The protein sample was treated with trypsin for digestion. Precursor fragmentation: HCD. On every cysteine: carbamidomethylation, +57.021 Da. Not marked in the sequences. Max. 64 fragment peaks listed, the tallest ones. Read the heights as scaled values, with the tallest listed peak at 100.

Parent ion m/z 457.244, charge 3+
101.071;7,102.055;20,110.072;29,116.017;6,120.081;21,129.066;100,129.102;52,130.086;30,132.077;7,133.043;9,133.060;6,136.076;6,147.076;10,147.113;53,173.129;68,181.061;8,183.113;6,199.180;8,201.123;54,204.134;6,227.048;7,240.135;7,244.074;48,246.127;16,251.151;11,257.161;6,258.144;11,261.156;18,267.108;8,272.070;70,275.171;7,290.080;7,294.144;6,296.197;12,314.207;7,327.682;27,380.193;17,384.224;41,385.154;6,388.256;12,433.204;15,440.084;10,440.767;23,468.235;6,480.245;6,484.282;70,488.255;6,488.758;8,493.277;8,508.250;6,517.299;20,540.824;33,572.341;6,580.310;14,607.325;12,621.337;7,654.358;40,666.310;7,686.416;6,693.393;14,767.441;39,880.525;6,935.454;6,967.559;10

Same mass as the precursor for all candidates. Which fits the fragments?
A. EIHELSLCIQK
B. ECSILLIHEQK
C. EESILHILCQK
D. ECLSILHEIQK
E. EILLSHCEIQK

D, which is ECLSILHEIQK.

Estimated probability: 99%
Fragment ions: immonium Q = 101.071, a1 = 102.055, immonium H = 110.072, y1-18 = 129.102, y1-17 = 130.086, immonium C(cam) = 133.043, y1 = 147.113, internal LS-28 = 173.129, internal LS-18 = 183.113, internal LS = 201.123, internal LH = 251.151, y2-18 = 257.161, y2-17 = 258.144, internal HE = 267.108, b2-18 = 272.070, y2 = 275.171, b2 = 290.080, internal LSI-18 = 296.197, internal LSI = 314.207, y5^2 = 327.682, internal LHE = 380.193, y6^2 = 384.224, b3-18 = 385.154, y3 = 388.256, y7^2 = 440.767, y8^2 = 484.282, internal ILHE = 493.277, internal HEIQ = 508.250, y4 = 517.299, y9^2 = 540.824, y5 = 654.358, y6 = 767.441, y7 = 880.525, y8 = 967.559